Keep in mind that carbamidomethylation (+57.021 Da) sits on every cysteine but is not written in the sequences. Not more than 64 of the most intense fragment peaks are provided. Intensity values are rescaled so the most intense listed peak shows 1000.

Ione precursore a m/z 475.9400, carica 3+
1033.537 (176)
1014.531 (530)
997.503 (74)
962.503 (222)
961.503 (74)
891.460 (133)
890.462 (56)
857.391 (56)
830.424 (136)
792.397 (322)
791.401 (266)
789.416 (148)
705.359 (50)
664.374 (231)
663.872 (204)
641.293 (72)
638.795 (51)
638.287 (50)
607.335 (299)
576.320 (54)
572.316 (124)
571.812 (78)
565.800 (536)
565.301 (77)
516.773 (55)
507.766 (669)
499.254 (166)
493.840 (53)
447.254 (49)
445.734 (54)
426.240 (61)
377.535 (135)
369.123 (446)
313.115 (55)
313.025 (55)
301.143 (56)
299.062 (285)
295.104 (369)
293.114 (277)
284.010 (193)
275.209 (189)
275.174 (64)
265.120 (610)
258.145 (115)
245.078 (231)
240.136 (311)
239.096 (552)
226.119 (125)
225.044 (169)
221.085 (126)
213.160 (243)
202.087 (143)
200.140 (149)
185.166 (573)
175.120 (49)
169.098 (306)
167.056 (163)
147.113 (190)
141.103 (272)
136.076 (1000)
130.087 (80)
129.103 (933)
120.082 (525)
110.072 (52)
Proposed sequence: VLAKPQNTAEVQK
Confidence: probable
Molecular formula: C62H108N18O20 | Precursor mass error: -0.4 ppm | Matched intensity: 33% | Observed mass: 1424.798 Da
Peaks accounted for:
1033.537 (176) (n/a)
1014.531 (530) (y_9)
997.503 (74) (y_9-NH3)
962.503 (222) (n/a)
961.503 (74) (n/a)
891.460 (133) (n/a)
890.462 (56) (n/a)
857.391 (56) (n/a)
830.424 (136) (n/a)
792.397 (322) (n/a)
791.401 (266) (n/a)
789.416 (148) (y_7)
705.359 (50) (n/a)
664.374 (231) (y_12²⁺ iso1)
663.872 (204) (y_12²⁺)
641.293 (72) (int. PQNTAE)
638.795 (51) (n/a)
638.287 (50) (n/a)
607.335 (299) (y_11²⁺)
576.320 (54) (b_11²⁺)
572.316 (124) (n/a)
571.812 (78) (y_10²⁺)
565.800 (536) (n/a)
565.301 (77) (n/a)
516.773 (55) (n/a)
507.766 (669) (y_9²⁺)
499.254 (166) (y_9-NH3²⁺)
493.840 (53) (n/a)
447.254 (49) (n/a)
445.734 (54) (n/a)
426.240 (61) (n/a)
377.535 (135) (n/a)
369.123 (446) (n/a)
313.115 (55) (n/a)
313.025 (55) (n/a)
301.143 (56) (n/a)
299.062 (285) (n/a)
295.104 (369) (n/a)
293.114 (277) (n/a)
284.010 (193) (n/a)
275.209 (189) (n/a)
275.174 (64) (y_2)
265.120 (610) (n/a)
258.145 (115) (y_2-NH3)
245.078 (231) (n/a)
240.136 (311) (n/a)
239.096 (552) (n/a)
226.119 (125) (n/a)
225.044 (169) (n/a)
221.085 (126) (n/a)
213.160 (243) (b_2)
202.087 (143) (n/a)
200.140 (149) (n/a)
185.166 (573) (a_2)
175.120 (49) (n/a)
169.098 (306) (n/a)
167.056 (163) (n/a)
147.113 (190) (y_1)
141.103 (272) (n/a)
136.076 (1000) (n/a)
130.087 (80) (y_1-NH3)
129.103 (933) (y_1-H2O)
120.082 (525) (n/a)
110.072 (52) (n/a)

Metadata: In terms of species, the sample is from Homo sapiens. Digestion was done with trypsin. The technique used to fragment the peptides was HCD.